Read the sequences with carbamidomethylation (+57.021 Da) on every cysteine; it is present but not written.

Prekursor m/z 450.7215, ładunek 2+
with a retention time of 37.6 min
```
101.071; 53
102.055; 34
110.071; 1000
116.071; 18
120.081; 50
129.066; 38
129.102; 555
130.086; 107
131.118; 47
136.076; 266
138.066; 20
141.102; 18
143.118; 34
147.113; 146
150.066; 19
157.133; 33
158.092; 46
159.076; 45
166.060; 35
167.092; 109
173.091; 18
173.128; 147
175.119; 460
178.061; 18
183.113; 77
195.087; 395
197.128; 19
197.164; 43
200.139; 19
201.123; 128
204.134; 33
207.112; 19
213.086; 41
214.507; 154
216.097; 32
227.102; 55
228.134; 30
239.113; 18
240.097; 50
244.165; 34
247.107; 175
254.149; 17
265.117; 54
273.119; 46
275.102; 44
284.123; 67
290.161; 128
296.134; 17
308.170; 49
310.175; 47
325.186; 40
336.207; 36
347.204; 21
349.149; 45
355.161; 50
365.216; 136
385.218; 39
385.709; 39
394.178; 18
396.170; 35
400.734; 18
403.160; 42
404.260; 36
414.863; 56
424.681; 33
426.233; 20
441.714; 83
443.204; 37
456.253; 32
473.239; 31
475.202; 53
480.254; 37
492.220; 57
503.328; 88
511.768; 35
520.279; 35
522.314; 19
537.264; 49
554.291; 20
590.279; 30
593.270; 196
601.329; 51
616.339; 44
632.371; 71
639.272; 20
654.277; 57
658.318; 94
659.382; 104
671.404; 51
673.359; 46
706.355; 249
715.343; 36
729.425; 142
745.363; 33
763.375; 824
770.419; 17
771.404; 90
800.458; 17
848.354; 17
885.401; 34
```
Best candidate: HGLTAMDR (prob. 0.99)
Molecular formula: C36H61N13O12S
Calculated mass: 899.4283 Da
Bond coverage: 6 of 7
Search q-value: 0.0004
Precursor neutral mass: 899.428 Da
Peak labels: y1 (175.119), y4 (492.220), y5 (593.270), y6 (706.355), y7 (763.375), b2 (195.087), b3 (308.170), b5 (480.254), y1-NH3 (158.092), y2-NH3 (273.119), y7-H2O (745.363), b3-H2O (290.161), a2 (167.092), precursor-H2O 2+ (441.714), int(TA) (173.091), imm. H (110.071)

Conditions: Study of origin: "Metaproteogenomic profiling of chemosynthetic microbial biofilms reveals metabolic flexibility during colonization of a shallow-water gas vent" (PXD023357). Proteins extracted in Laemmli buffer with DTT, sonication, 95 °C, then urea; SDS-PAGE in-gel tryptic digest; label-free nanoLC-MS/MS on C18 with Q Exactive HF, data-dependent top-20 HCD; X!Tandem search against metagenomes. Sample conditions: organism: microbial mat metagenome (Epsilon- and Gammaproteobacteria); material: filamentous microbial biofilm; setting: shallow-water marine gas vent, about 3 m depth; extract: total protein, Laemmli buffer and urea, in-gel trypsin digest; method: label-free nanoLC-MS/MS, C18, Q Exactive HF, data-dependent acquisition. The proteins had been digested by trypsin.